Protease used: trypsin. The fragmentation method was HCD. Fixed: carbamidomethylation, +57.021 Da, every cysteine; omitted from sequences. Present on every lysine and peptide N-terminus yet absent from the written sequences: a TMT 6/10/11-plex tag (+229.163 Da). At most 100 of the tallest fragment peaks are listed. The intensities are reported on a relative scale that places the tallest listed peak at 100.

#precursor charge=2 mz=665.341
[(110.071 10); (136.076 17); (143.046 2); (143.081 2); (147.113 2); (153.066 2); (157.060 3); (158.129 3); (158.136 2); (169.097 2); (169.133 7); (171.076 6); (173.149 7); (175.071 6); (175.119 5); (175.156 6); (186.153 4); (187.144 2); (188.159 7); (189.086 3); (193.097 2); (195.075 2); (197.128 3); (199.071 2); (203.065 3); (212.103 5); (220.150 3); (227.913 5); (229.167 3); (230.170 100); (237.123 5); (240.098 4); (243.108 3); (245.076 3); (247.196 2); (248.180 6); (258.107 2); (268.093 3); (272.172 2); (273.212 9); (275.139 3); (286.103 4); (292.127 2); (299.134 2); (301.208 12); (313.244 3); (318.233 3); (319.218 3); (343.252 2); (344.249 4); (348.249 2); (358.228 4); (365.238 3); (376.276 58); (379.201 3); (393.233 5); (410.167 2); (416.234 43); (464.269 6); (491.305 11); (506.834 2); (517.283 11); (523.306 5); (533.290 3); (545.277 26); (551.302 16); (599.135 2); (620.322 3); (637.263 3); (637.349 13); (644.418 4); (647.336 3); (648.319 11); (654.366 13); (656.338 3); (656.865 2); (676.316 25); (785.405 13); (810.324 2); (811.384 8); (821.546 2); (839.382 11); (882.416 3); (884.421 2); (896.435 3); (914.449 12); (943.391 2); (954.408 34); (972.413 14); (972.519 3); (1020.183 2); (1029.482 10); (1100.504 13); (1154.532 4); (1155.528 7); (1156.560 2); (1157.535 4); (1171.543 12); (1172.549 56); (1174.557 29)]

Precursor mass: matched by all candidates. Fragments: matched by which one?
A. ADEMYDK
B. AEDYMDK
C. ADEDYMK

The answer is A.

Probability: 99%
Ion assignments: 230.17 whole tag, 376.28 y1, 416.23 b2, 954.41 b6, 545.28 b3, 676.32 b4, 136.08 imm Y, 785.41 y4, 654.37 y3, 914.45 y5, 301.21 b1, 839.38 b5, 648.32 a4, 517.28 a3, 491.31 y2, 1029.48 y6, 273.21 a1, 811.38 a5, 896.44 y5-H2O, 656.34 precursor-H2O(2+)